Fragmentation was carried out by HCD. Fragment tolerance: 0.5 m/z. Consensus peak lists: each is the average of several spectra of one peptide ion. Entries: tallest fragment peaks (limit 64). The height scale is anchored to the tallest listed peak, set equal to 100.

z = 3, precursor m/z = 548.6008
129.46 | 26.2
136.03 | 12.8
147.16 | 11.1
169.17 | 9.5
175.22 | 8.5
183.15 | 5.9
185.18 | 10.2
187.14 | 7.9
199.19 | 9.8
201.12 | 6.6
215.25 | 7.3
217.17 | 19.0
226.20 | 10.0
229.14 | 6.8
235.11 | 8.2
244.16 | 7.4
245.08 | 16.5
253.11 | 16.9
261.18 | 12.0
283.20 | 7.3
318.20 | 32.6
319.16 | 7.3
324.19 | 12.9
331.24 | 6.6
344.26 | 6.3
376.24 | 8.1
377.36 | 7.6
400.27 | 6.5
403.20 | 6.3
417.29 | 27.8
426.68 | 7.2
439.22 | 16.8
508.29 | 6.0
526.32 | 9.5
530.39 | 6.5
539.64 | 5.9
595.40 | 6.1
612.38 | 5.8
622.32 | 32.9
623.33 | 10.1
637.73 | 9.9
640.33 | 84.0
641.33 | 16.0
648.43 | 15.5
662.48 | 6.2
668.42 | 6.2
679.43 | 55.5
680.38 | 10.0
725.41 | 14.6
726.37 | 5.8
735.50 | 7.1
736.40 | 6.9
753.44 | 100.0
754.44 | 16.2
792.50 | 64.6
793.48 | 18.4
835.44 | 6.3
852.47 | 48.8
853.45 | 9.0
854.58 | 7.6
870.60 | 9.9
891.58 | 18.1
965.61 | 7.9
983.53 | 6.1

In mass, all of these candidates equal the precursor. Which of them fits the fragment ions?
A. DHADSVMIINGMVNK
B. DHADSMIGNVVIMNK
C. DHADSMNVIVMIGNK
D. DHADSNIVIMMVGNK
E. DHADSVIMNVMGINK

Option D: DHADSNIVIMMVGNK.

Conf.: 99%
Identified fragments: 753.44 = b7; 640.33 = b6; 792.50 = y7; 679.43 = y6; 852.47 = b8; 622.32 = b6-H2O; 318.20 = y3; 417.29 = y4; 793.48 = y7 isotope; 891.58 = y8; 253.11 = b2; 439.22 = b4; 754.44 = b7 isotope; 641.33 = b6 isotope; 324.19 = b3; 261.18 = y2; 147.16 = y1; 623.33 = b6-H2O isotope; 680.38 = y6 isotope; 526.32 = b5; 853.45 = b8 isotope; 235.11 = b2-H2O; 965.61 = b9; 244.16 = y2-NH3; 426.68 = b8²⁺; 530.39 = y5-H2O; 400.27 = y4-NH3; 835.44 = b8-NH3; 508.29 = b5-H2O